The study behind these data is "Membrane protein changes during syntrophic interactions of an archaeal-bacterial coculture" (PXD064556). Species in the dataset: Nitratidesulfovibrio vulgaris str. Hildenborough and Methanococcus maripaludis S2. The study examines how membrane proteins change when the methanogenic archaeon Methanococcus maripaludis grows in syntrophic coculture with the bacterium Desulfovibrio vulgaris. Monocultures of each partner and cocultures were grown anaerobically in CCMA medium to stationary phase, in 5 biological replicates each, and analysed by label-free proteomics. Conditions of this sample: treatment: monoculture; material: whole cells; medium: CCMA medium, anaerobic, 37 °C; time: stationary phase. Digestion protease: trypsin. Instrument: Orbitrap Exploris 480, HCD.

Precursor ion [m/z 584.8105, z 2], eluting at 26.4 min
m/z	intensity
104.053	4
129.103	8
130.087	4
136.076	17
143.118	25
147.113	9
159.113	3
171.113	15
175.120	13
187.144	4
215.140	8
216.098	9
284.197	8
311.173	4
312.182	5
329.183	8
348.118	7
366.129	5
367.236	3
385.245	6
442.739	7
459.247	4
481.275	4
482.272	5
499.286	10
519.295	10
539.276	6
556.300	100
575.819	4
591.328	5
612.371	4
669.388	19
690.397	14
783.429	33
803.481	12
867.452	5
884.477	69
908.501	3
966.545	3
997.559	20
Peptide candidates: {"MPLDHAFPIK": 0.60}
Explained peaks: y1 at 147.113, y9^2+ at 519.295, y1-H2O at 129.103, y1-NH3 at 130.087, p-H2O^2+ at 575.819, imm. M at 104.053